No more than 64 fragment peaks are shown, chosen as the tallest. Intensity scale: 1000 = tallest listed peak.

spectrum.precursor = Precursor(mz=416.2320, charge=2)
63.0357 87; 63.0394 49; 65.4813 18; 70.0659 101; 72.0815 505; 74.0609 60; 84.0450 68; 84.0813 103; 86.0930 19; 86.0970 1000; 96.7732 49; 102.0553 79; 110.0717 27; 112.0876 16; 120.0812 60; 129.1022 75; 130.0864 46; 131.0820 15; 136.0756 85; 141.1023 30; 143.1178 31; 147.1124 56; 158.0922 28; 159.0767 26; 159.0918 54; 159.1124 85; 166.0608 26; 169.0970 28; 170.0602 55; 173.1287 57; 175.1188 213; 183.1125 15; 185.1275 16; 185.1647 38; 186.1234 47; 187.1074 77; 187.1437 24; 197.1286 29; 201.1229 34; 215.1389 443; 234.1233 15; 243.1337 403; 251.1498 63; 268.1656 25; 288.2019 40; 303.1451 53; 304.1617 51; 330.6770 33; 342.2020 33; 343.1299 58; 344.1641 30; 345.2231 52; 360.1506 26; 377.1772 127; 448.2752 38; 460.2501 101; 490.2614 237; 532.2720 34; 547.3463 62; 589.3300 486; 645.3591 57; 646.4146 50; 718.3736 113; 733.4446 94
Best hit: LEVLSDR
P(correct): 0.95
Lower-ranked matches: none close
PTMs: none; Elemental formula: C35H62N10O13; Precursor mass error: -0.4 ppm; Matched intensity: 63%; Backbone bonds with an ion: 5 of 6; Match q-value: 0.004; Neutral mass: 830.449 Da
What each peak is: 72.0815 is imm. V, 84.0450 is imm. E-H2O, 86.0970 is imm. L/I, 102.0553 is imm. E, 112.0876 is imm. R-NH3, 158.0922 is y1-NH3, 173.1287 is internal-LS-CO, 175.1188 is y1, 183.1125 is internal-LS-H2O, 201.1229 is internal-LS, 215.1389 is a2, 243.1337 is b2, 342.2020 is b3, 360.1506 is y3-NH3, 377.1772 is y3, 490.2614 is y4, 589.3300 is y5, 718.3736 is y6

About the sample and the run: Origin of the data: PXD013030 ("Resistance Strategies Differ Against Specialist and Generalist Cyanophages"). Sample details: organism: Synechococcus; treatment: cyanophage infection. Digestion of the proteins employed trypsin. The instrument in this experiment was Q Exactive; ions were fragmented by HCD.